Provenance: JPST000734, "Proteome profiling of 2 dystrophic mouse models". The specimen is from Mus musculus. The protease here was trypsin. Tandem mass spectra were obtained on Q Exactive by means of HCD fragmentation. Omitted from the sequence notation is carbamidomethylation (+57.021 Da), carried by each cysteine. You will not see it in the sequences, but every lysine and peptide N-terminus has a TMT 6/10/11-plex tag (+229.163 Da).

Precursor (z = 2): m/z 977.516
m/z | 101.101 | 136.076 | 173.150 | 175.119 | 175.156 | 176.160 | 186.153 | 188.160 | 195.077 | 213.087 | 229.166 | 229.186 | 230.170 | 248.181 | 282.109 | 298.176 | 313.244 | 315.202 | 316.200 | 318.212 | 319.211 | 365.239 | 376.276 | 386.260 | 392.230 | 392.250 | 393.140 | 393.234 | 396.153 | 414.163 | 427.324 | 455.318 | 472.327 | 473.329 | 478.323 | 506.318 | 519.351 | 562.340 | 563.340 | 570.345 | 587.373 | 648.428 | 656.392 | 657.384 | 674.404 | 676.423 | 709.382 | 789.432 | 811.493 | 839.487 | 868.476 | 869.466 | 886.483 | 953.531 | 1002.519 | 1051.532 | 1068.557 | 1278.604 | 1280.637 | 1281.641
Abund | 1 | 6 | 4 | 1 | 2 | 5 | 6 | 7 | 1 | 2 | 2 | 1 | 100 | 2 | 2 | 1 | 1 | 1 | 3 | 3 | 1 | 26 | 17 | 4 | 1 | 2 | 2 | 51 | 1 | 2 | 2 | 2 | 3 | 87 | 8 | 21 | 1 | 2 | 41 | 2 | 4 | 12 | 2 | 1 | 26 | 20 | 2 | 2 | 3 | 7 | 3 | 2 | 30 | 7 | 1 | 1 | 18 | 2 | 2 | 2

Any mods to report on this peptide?
Yes (deamidation on N9).

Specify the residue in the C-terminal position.
The residue is lysine (K).

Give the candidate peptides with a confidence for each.
YLGLYNDPN(+0.98)SNPK - 0.99

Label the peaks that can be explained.
cleaved tag 230.170 | y(2) 473.329 | b(1) 393.234 | b(3) 563.340 | y(6) 886.483 | y(4) 674.404 | a(1) 365.239 | b(2) 506.318 | b(4) 676.423 | b(7) 1068.557 | y(1) 376.276 | a(4) 648.428 | a(2) 478.323 | b(5) 839.487 | b(6) 953.531 | Imm-Y 136.076 | y(3) 587.373 | a(5) 811.493 | y(6)-H2O 868.476 | b(9) 1280.637 | b(9) isotope 1281.641 | int(DP) 213.087 | y(3)-NH3 570.345 | int(PN(+0.98)SN) 414.163 | y(5) 789.432 | int(YND) 393.140 | y(4)-H2O 656.392 | y(2)-H2O 455.318 | b(7)-NH3 1051.532